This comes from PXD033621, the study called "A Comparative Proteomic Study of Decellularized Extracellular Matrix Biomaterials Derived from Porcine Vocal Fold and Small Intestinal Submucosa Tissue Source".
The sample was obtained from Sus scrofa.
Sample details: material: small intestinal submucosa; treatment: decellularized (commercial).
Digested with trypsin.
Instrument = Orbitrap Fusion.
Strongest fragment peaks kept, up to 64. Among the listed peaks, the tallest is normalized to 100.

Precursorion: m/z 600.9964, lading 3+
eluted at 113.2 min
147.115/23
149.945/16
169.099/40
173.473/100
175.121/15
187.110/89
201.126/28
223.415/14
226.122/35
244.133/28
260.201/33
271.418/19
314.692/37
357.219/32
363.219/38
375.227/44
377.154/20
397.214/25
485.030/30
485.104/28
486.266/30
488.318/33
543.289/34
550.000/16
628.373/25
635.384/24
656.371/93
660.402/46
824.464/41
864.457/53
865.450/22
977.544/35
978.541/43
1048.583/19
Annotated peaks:
260.20,y2+ +KL
375.23,y3+ +D
488.32,y4+ +L
635.38,y5+ +F
864.46,y7+ +DN
977.54,y8+ +L
1048.58,y9+ +A
357.22,b3+ +GLK[Carboxymethyl]
486.27,b4+ +E
543.29,b5+ +G
656.37,b6+ +I
824.46,b8+ +PA
628.37,a6+
377.15,DNF internal
397.21,EGIP internal
978.54,y8+ 13C
Ranked matches:
  GLK[Carboxymethyl]EGIPALDNFLDKL (medium, 70%)
  other (very low, 30%)
Measured neutral mass: 1799.967 Da